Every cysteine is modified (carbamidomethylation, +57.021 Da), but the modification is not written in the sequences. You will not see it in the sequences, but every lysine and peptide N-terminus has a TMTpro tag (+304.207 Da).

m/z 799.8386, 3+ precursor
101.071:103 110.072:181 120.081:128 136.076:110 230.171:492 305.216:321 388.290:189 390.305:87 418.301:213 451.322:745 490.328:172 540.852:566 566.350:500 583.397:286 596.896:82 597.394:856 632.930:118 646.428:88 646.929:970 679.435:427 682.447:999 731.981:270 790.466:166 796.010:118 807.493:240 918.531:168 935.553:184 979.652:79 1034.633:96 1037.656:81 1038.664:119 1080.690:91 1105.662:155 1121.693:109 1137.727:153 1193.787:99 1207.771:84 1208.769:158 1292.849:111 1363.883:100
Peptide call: LKETLVAVQQLDK
Posterior probability: 0.99
Intensity explained: 76%
Cleavages seen: 11 of 12
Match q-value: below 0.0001
Protein: Nesprin-1 (Syne1, Q6ZWR6)
Ions assigned: 101.071 is immonium Q | 305.216 is whole tag | 390.305 is a1 | 418.301 is b1 | 451.322 is y1 | 490.328 is b3++ | 540.852 is b4++ | 566.350 is y2 | 597.394 is b5++ | 646.929 is b6++ | 679.435 is y3 | 682.447 is b7++ | 731.981 is b8++ | 790.466 is y4-NH3 | 796.010 is b9++ | 807.493 is y4 | 918.531 is y5-NH3 | 935.553 is y5 | 979.652 is b3 | 1080.690 is b4 | 1105.662 is y7 | 1193.787 is b5 | 1292.849 is b6 | 1363.883 is b7

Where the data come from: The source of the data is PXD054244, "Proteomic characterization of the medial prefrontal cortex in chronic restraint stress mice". Sample: Mus musculus. Protease: trypsin. Recorded on Orbitrap Fusion Lumos.